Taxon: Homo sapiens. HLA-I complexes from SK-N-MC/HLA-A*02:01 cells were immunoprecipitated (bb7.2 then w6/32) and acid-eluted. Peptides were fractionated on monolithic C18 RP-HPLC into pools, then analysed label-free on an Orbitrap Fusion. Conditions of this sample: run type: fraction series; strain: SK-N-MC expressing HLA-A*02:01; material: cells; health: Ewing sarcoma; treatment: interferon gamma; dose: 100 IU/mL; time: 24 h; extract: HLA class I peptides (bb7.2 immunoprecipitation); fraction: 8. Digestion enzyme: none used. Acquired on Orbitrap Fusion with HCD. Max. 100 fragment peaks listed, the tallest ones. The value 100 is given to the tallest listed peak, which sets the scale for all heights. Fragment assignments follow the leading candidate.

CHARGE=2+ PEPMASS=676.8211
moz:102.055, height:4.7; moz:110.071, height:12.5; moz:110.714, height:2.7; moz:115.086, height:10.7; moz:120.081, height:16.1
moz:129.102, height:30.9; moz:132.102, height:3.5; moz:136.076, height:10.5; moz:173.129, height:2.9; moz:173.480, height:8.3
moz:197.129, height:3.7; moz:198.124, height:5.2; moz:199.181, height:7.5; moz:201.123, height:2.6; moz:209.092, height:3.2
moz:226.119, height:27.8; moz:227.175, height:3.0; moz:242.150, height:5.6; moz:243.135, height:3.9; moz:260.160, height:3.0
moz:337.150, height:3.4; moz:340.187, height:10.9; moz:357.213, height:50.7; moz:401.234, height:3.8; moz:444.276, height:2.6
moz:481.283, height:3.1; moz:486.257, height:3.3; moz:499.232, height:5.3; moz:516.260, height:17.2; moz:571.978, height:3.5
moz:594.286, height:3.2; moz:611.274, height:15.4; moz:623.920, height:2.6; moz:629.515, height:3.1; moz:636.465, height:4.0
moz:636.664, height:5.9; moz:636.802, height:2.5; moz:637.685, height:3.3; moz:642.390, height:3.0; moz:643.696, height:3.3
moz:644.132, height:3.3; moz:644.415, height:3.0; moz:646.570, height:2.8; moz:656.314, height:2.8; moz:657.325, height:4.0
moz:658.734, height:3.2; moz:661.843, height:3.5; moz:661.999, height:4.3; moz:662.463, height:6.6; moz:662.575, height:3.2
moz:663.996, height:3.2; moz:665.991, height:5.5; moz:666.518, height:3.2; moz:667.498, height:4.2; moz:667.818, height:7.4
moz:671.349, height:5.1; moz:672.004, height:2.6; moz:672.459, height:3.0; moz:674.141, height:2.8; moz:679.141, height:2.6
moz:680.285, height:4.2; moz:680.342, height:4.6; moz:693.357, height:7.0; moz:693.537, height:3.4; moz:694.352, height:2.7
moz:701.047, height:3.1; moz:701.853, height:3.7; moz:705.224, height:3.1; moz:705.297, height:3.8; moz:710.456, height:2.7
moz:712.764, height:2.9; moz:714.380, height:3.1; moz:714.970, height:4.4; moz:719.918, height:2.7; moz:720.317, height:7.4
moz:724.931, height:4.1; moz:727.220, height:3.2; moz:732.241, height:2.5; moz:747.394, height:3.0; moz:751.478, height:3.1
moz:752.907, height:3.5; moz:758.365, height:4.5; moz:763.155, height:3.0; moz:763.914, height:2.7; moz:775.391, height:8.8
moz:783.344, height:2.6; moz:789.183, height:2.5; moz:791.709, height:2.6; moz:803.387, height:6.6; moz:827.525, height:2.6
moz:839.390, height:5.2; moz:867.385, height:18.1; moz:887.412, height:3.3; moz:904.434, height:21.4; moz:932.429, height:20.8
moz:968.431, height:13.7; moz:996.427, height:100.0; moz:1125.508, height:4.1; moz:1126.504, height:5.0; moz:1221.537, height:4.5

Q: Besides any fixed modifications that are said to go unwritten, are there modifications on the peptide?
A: Yes. What should be reported: oxidation on M5.

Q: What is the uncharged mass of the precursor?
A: 1351.628 Da [(m/z − 1.00728) × 2].

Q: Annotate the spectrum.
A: {"immonium E": 102.055, "immonium F": 120.081, "y1": 132.102, "y2-H2O": 242.150, "y2-NH3": 243.135, "y2": 260.160, "y3-NH3": 340.187, "y3": 357.213, "b3": 401.234, "y4": 486.257, "b4-NH3": 499.232, "b4": 516.260, "b10²⁺": 611.274, "b6-CH4SO": 656.314, "prec-H2O²⁺": 667.818, "b6": 720.317, "b7-CH4SO": 803.387, "a7": 839.390, "b7": 867.385, "b8-CH4SO": 932.429, "a8": 968.431, "b8": 996.427, "b10": 1221.537}

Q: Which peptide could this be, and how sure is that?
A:
1) RMLDM[+15.9949]GFEPQI (confident)

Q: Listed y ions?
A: y1, y2, y3 and y4.